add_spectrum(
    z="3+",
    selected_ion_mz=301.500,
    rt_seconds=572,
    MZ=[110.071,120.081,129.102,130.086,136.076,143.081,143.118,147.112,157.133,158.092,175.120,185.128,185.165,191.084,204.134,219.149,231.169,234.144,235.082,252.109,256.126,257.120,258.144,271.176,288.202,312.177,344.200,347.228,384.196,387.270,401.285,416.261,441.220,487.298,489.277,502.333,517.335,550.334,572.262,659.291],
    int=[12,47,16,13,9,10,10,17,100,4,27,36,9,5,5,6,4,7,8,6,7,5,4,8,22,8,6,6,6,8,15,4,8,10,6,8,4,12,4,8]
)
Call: TNHYVLR, confident
Modifications: none
Formula: C40H63N13O11
Calculated mass: 901.4770 Da
Intensity explained: 21%
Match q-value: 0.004
Order not shown by the fragments: T1-N2
Fragment ions:
Imm-H: 110.071
Imm-Y: 136.076
y(1)-NH3: 158.092
y(1): 175.120
y(2)-NH3: 271.176
y(2): 288.202
y(5)++: 344.200
y(3): 387.270
y(4): 550.334

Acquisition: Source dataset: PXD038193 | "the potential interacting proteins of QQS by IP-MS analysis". Sample from Arabidopsis thaliana. Sample details: material: anthers; time: flower stage 12-15; genotype: QQS overexpression (35S:QQS-GFP); extract: anti-GFP immunoprecipitation. Peptides were generated by digestion with trypsin. The peptide ions were fragmented by HCD; the mass spectrometer was LTQ.